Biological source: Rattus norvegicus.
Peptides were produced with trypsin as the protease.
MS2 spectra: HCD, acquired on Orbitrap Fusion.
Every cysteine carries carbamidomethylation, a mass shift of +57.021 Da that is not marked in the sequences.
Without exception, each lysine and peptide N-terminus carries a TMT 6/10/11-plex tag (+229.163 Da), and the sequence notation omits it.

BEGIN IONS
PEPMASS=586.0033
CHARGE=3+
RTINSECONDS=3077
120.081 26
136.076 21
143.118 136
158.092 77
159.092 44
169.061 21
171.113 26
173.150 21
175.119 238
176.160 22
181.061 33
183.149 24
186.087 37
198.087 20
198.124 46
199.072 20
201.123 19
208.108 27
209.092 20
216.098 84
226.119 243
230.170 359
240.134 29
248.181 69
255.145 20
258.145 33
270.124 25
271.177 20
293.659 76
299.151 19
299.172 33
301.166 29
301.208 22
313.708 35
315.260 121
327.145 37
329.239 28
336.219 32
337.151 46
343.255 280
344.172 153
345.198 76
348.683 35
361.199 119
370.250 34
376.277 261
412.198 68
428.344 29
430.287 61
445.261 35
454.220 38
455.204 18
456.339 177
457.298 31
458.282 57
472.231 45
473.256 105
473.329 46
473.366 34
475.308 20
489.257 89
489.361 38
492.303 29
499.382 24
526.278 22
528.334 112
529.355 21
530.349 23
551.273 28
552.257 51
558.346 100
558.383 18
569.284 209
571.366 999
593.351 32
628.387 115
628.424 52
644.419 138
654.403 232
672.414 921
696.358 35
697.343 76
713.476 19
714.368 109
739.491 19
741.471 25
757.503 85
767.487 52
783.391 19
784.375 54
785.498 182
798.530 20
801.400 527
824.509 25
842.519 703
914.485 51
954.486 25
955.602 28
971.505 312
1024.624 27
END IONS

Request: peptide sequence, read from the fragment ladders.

The precursor sits at m/z 586.0033 with charge 3+, so the neutral mass is 1754.988 Da.

y ladder (C-terminus first), start = water + proton (19.018):
y1 175.119: +156.101 = R
y2 361.199: +186.080 = W
y3 489.257: +128.058 = Q
y5 714.368: +225.111 = perhaps P + Q (order unknown)
y6 801.400: +87.032 = S
y7 914.485: +113.085 = L/I
y8 971.505: +57.020 = G
Last y ion to MH+: 784.49 = a stretch of undetermined residues

For the b series, read from the N-terminus and start from a proton (1.007):
b1 343.255: +342.248 = L/I with the terminal +229.16
b2 456.339: +113.084 = L/I
b3 571.366: +115.027 = D
b4 672.414: +101.048 = T
b5 785.498: +113.084 = L/I
b6 842.519: +57.021 = G
b7 955.602: +113.083 = L/I

These singly charged ions give only part of the sequence: LLDTLGLS[gap 225.111]QWR. Mass does not tell L from I, so L stands for either.

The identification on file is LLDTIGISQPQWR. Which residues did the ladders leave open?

QP accounts for the 225.111 gap (calc. 225.111).
The whole peptide comes to 1754.988 Da, against 1754.988 measured.

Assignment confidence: 99%
Peak assignments: [(143.118, "int IG-CO"), (158.092, "y1-NH3"), (159.092, "Imm-W"), (171.113, "int IG"), (175.119, "y1"), (198.087, "int SQ-H2O"), (198.124, "int QP-CO"), (201.123, "int IS"), (216.098, "int SQ"), (226.119, "int QP"), (230.170, "whole tag"), (240.134, "int GIS-H2O"), (258.145, "int GIS"), (293.659, "y4++"), (315.260, "a1"), (343.255, "b1"), (344.172, "y2-NH3"), (361.199, "y2"), (412.198, "int PQW"), (428.344, "a2"), (456.339, "b2"), (472.231, "y3-NH3"), (489.257, "y3"), (569.284, "y4-NH3"), (571.366, "b3"), (644.419, "a4"), (654.403, "b4-H2O"), (672.414, "b4"), (697.343, "y5-NH3"), (714.368, "y5"), (757.503, "a5"), (767.487, "b5-H2O"), (783.391, "y6-H2O"), (784.375, "y6-NH3"), (785.498, "b5"), (801.400, "y6"), (824.509, "b6-H2O"), (842.519, "b6"), (914.485, "y7"), (954.486, "y8-NH3"), (955.602, "b7"), (971.505, "y8"), (1024.624, "b8-H2O")]